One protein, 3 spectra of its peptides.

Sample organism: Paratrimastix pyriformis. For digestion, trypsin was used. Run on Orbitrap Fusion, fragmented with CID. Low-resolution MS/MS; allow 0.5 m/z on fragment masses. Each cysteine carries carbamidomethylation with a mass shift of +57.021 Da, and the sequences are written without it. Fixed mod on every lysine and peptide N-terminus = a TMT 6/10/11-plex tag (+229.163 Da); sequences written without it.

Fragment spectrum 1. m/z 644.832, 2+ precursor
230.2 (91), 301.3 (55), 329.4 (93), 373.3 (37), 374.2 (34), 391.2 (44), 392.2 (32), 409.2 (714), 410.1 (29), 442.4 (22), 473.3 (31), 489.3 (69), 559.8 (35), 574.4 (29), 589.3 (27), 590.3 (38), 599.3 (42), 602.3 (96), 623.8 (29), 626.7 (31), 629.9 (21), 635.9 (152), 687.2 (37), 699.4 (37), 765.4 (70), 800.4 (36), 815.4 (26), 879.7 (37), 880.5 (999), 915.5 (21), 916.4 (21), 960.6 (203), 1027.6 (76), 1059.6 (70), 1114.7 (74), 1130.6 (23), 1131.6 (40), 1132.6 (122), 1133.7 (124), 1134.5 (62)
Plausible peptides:
#1 VCIYDFSR - high
Explained peaks:
230.2 91 unknown
301.3 55 a1
329.4 93 b1
373.3 37 unknown
374.2 34 unknown
391.2 44 y3-18
392.2 32 unknown
409.2 714 y3
410.1 29 y3 13C
442.4 22 unknown
473.3 31 unknown
489.3 69 b2
559.8 35 unknown
574.4 29 a3
589.3 27 unknown
590.3 38 unknown
599.3 42 unknown
602.3 96 b3
623.8 29 unknown
626.7 31 unknown
629.9 21 unknown
635.9 152 parent-18^2
687.2 37 y5
699.4 37 unknown
765.4 70 b4
800.4 36 y6
815.4 26 unknown
879.7 37 unknown
880.5 999 b5
915.5 21 unknown
916.4 21 unknown
960.6 203 y7
1027.6 76 b6
1059.6 70 unknown
1114.7 74 b7
1130.6 23 unknown
1131.6 40 unknown
1132.6 122 unknown
1133.7 124 unknown
1134.5 62 unknown

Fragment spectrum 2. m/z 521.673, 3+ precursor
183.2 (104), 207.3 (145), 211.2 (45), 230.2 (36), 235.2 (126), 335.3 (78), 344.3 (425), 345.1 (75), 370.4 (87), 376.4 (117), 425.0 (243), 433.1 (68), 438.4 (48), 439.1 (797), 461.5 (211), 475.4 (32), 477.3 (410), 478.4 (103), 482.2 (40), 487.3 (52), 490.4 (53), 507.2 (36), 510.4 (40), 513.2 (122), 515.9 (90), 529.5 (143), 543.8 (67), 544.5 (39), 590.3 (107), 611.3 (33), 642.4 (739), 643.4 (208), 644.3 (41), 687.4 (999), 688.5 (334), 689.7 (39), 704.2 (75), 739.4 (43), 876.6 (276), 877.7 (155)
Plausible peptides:
#1 VSLIPHPITK - high
Explained peaks:
183.2 104 unknown
207.3 145 unknown
211.2 45 unknown
230.2 36 unknown
235.2 126 unknown
335.3 78 unknown
344.3 425 y4^2
345.1 75 unknown
370.4 87 b5^2
376.4 117 y1
425.0 243 unknown
433.1 68 unknown
438.4 48 unknown
439.1 797 b6^2
461.5 211 y6^2
475.4 32 unknown
477.3 410 y2
478.4 103 y2 13C
482.2 40 unknown
487.3 52 b7^2
490.4 53 unknown
507.2 36 unknown
510.4 40 unknown
513.2 122 unknown
515.9 90 parent-18^3
529.5 143 b3
543.8 67 b8^2
544.5 39 unknown
590.3 107 y3
611.3 33 unknown
642.4 739 b4
643.4 208 b4 13C
644.3 41 unknown
687.4 999 y4
688.5 334 y4 13C
689.7 39 unknown
704.2 75 unknown
739.4 43 b5
876.6 276 b6
877.7 155 b6 13C

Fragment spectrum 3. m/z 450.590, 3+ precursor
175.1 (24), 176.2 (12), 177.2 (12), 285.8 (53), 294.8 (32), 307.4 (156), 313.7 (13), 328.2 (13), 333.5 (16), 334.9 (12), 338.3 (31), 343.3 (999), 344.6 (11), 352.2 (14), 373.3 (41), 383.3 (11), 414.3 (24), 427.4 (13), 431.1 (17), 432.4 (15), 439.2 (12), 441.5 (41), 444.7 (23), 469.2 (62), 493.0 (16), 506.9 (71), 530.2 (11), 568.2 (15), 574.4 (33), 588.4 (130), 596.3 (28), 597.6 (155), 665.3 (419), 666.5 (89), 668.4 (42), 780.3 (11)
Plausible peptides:
#1 ALRDPVMYR - high
Explained peaks:
175.1 24 y1
176.2 12 unknown
177.2 12 unknown
285.8 53 b3^2
294.8 32 unknown
307.4 156 unknown
313.7 13 unknown
328.2 13 unknown
333.5 16 unknown
334.9 12 unknown
338.3 31 y2
343.3 999 b4^2
344.6 11 unknown
352.2 14 unknown
373.3 41 unknown
383.3 11 unknown
414.3 24 b2
427.4 13 unknown
431.1 17 unknown
432.4 15 unknown
439.2 12 unknown
441.5 41 b6^2
444.7 23 parent-18^3
469.2 62 y3
493.0 16 unknown
506.9 71 b7^2
530.2 11 unknown
568.2 15 unknown
574.4 33 unknown
588.4 130 b8^2
596.3 28 unknown
597.6 155 unknown
665.3 419 y5
666.5 89 unknown
668.4 42 b4-17
780.3 11 unknown

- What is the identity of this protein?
  glutamate--tRNA ligase (PAPYR_6554, A0ABQ8UM84).

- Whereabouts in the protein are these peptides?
  ALRDPVMYR (395-403), VSLIPHPITK (404-413), VCIYDFSR (463-470).

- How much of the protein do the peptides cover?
  27 of 756 residues, which is 4%.